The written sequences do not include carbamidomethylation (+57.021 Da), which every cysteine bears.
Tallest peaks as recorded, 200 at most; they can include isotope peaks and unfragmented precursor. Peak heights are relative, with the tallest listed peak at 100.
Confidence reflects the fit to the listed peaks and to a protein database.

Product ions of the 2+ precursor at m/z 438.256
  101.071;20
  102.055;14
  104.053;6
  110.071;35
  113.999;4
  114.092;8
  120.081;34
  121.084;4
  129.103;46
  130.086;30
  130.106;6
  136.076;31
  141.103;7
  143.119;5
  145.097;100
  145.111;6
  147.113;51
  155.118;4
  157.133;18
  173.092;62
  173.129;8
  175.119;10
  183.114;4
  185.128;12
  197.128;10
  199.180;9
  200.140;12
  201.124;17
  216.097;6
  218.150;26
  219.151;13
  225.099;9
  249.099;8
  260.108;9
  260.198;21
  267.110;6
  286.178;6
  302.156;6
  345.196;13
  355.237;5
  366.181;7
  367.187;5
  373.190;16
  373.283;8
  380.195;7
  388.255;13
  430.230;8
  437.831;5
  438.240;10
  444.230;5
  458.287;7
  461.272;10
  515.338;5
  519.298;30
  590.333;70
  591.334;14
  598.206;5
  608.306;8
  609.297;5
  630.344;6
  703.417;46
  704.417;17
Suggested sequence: TAIAMGIAK
Conf.: very strong, 99%
Modified residues: none
Share of listed intensity explained: 61%
Backbone bonds with an ion: 6 of 8
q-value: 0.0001
Order taken from the database: T1-A2, G6-I7
Ions assigned: 104.053 (M immonium), 129.103 (y1-H2O), 130.086 (y1-NH3), 130.106 (y1-H2O M+1), 145.097 (a2), 147.113 (y1), 157.133 (internal-AI-CO), 173.092 (b2), 185.128 (internal-AI), 200.140 (y2-H2O), 201.124 (y2-NH3), 218.150 (y2), 260.108 (internal-AMG), 286.178 (b3), 302.156 (internal-MGI), 373.190 (internal-IAMG), 388.255 (y4), 519.298 (y5), 590.333 (y6), 591.334 (y6 M+1), 703.417 (y7), 704.417 (y7 M+1)

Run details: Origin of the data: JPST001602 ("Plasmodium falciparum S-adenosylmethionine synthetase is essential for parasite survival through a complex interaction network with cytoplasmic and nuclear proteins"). Experimental condition: organism: Plasmodium falciparum; strain: NF54; extract: streptavidin pull-down of biotinylated proteins; method: nanoLC-MS/MS Orbitrap Exploris 480 DDA positive mode. Proteins were digested with trypsin. Precursors were fragmented using HCD.